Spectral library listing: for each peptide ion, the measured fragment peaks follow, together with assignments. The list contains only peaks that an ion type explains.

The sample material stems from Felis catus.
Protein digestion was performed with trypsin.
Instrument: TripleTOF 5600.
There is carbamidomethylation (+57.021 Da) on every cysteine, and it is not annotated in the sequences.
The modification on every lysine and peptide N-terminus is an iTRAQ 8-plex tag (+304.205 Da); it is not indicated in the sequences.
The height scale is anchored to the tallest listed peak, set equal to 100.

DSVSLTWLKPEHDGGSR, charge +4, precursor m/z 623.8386
m/z:110.072, y:26, ion:H immonium
m/z:159.092, y:63, ion:W immonium
m/z:175.117, y:15, ion:y1
m/z:305.211, y:22, ion:tag ion
m/z:376.196, y:41, ion:y4
m/z:420.247, y:18, ion:b1
m/z:489.265, y:20, ion:b2-H2O
m/z:491.215, y:15, ion:y5
m/z:507.268, y:51, ion:b2
m/z:606.331, y:39, ion:b3
m/z:675.362, y:30, ion:b4-H2O
m/z:693.363, y:42, ion:b4
m/z:757.330, y:15, ion:y7
m/z:854.376, y:100, ion:y8
m/z:889.508, y:27, ion:b6-H2O
Estimated confidence: 0.99

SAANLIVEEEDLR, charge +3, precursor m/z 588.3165
m/z:158.092, y:6, ion:y1-NH3
m/z:175.117, y:22, ion:y1
m/z:186.086, y:5, ion:AN internal
m/z:201.123, y:10, ion:VE-CO internal
m/z:229.119, y:8, ion:VE internal
m/z:271.173, y:9, ion:y2-NH3
m/z:288.201, y:53, ion:y2
m/z:305.214, y:6, ion:tag ion
m/z:392.243, y:13, ion:b1
m/z:403.234, y:7, ion:y3
m/z:534.324, y:25, ion:b3
m/z:620.369, y:6, ion:a4
m/z:648.361, y:100, ion:b4
m/z:661.319, y:17, ion:y5
m/z:761.457, y:17, ion:b5
m/z:772.355, y:8, ion:y6-H2O
m/z:790.362, y:24, ion:y6
m/z:889.429, y:35, ion:y7
m/z:1002.500, y:10, ion:y8
Estimated confidence: 0.99

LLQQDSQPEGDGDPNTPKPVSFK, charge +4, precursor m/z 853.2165
m/z:199.109, y:23, ion:TP internal
m/z:212.106, y:17, ion:PN internal
m/z:227.103, y:15, ion:PE internal
m/z:418.296, y:100, ion:b1
m/z:451.321, y:16, ion:y1
m/z:531.383, y:68, ion:b2
m/z:571.198, y:38, ion:PEGDGD internal
m/z:659.432, y:55, ion:b3
m/z:685.423, y:25, ion:y3
m/z:705.955, y:13, ion:y7++
m/z:787.493, y:28, ion:b4
m/z:862.033, y:21, ion:y10++
m/z:881.533, y:49, ion:y5
m/z:902.527, y:34, ion:b5
m/z:971.548, y:20, ion:b6-H2O
m/z:989.565, y:23, ion:b6
m/z:1099.615, y:14, ion:b7-H2O
m/z:1117.631, y:11, ion:b7
m/z:1723.006, y:17, ion:y10
Estimated confidence: 0.99

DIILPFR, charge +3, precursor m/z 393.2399
m/z:112.086, y:1, ion:R-NH3 immonium
m/z:158.092, y:3, ion:y1-NH3
m/z:175.119, y:19, ion:y1
m/z:183.149, y:2, ion:LP-CO internal
m/z:211.145, y:1, ion:LP internal
m/z:217.134, y:12, ion:PF-CO internal
m/z:245.127, y:5, ion:PF internal
m/z:305.161, y:9, ion:y2-NH3
m/z:305.212, y:5, ion:tag ion
m/z:322.188, y:6, ion:y2
m/z:402.210, y:9, ion:y3-NH3
m/z:419.239, y:33, ion:y3
m/z:420.238, y:100, ion:b1
m/z:505.325, y:7, ion:a2
m/z:515.295, y:2, ion:y4-NH3
m/z:532.319, y:12, ion:y4
m/z:533.315, y:16, ion:b2
m/z:645.406, y:4, ion:y5
Estimated confidence: 0.95